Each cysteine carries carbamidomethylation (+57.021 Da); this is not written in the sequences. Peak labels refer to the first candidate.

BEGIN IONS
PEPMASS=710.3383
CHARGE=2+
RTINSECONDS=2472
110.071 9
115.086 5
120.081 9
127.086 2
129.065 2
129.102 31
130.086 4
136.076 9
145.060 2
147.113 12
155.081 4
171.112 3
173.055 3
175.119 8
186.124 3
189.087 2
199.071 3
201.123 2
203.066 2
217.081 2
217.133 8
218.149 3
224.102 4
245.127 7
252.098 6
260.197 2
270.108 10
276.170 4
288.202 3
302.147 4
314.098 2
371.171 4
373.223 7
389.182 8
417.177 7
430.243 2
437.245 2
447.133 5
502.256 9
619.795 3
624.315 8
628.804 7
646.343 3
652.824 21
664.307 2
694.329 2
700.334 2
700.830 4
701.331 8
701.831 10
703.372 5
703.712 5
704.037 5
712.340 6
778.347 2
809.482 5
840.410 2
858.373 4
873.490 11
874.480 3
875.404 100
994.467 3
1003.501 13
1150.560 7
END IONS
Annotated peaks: y4 (664.307), y5 (778.347), y6 (875.404), y7 (1003.501), y7^2 (502.256), y8 (1150.560), y9^2 (624.315), y10^2 (652.824), b2 (173.055), b3 (270.108), b4 (417.177), b10^2 (619.795), y6-17 (858.373), b3-18 (252.098), a2 (145.060), a4 (389.182), prec-18^2 (701.331), prec-17^2 (701.831), internal GP-28 (127.086), internal GP (155.081), internal PF-28 (217.133), internal PF (245.127), internal FK (276.170), internal GPF (302.147), internal PFK (373.223), internal GPFK (430.243), internal PNYYR (694.329), imm. F (120.081), imm. Y (136.076)
Assignment: N[Deamidated]GPFKPNYYRY
Confidence: 99%
Precursor mass error: +0.1 ppm
Share of listed intensity explained: 62%
Bonds covered: 8 of 10
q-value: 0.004

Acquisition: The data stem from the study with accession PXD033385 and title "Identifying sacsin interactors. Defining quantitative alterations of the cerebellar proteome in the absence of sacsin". The study's record names Homo sapiens and Mus musculus. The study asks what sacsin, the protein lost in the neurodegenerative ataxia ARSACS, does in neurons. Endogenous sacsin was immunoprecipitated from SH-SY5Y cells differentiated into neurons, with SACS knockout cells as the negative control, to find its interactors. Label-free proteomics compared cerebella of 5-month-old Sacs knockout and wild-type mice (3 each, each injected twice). Experimental condition: strain: C57BL/6; material: cerebellum; genotype: wild type; extract: whole tissue lysate (8 M urea); method: Orbitrap Exploris 480. Proteins were cut into peptides with trypsin. The fragments were produced by HCD.